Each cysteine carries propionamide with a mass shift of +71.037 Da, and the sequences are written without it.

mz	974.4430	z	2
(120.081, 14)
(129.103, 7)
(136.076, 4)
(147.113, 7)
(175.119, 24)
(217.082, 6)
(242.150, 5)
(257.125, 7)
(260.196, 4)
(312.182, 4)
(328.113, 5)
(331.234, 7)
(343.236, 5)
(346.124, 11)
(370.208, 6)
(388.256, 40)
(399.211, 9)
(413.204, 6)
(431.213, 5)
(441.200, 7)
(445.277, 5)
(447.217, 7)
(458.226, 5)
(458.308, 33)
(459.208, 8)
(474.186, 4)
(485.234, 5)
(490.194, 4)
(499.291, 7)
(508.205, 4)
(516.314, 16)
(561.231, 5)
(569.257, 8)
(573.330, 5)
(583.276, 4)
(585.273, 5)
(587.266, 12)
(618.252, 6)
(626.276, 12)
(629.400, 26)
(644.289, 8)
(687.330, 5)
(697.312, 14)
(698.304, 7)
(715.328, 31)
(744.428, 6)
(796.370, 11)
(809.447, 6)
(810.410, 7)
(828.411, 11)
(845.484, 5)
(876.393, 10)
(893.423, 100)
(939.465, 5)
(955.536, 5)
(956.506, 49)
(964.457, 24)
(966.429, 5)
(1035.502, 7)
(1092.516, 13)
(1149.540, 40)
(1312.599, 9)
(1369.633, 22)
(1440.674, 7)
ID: TDFGSAGYGGAAPPNGESHR, 90%
Mods: none
Formula: C82H118N26O30
Calculated monoisotopic mass: 1946.8507 Da
Precursor error: +10.6 ppm
Matched intensity: 43%
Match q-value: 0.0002
Neutral mass: 1946.871 Da
Ions assigned: [(175.12, "y(1)"), (312.18, "y(2)"), (399.21, "y(3)"), (585.27, "y(5)"), (796.37, "y(7)"), (893.42, "y(8)"), (964.46, "y(9)"), (1035.50, "y(10)"), (1092.52, "y(11)"), (1149.54, "y(12)"), (1312.60, "y(13)"), (1369.63, "y(14)"), (1440.67, "y(15)"), (217.08, "b(2)"), (508.21, "b(5)"), (876.39, "y(8)-NH3"), (490.19, "b(5)-H2O"), (561.23, "b(6)-H2O"), (618.25, "b(7)-H2O"), (257.13, "int GGAA"), (120.08, "imm. F"), (136.08, "imm. Y")]

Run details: The protease used was trypsin. The mass spectrometer was Q Exactive.